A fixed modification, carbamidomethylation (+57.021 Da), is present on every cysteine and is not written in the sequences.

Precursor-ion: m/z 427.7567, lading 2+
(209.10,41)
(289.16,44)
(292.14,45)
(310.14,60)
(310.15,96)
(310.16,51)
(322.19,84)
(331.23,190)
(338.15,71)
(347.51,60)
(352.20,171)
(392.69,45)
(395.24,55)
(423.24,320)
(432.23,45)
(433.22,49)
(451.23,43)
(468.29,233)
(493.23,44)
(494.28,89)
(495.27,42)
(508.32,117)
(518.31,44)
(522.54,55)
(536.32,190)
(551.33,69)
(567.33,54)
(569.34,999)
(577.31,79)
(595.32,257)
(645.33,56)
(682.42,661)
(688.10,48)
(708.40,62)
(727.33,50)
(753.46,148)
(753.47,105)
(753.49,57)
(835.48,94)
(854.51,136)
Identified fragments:
* 569.34 = y5
* 682.42 = y6
* 423.24 = internal AITH
* 595.32 = b6
* 468.29 = y4
* 331.23 = y3
* 352.20 = internal ITH
* 753.46 = y7
* 854.51 = precursor
* 310.15 = internal THA
* 322.19 = internal HAI
* 577.31 = b6-H2O
* 551.33 = y5-H2O
* 708.40 = b7
* 209.10 = internal HA
Proposed peptides:
1. TAITHAIK (confident, 99%)
Modifications: none
Calculated mass: 853.5022 Da
Mass error: -3.9 ppm
Matched intensity: 69%
Bonds covered: 7 of 7
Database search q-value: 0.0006
Protein match: Phenylalanine--tRNA ligase beta subunit (pheT, A0A3M7TGJ8)
Protein positions: 386-393
Organism: Chryseobacterium nematophagum
Observed mass: 853.499 Da

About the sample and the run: Sample from Chryseobacterium nematophagum. Recorded for this sample: material: culture supernatant (secreted proteins); time: overnight culture; extract: TCA precipitation. Cleaved with trypsin. MS/MS acquired on timsTOF HT.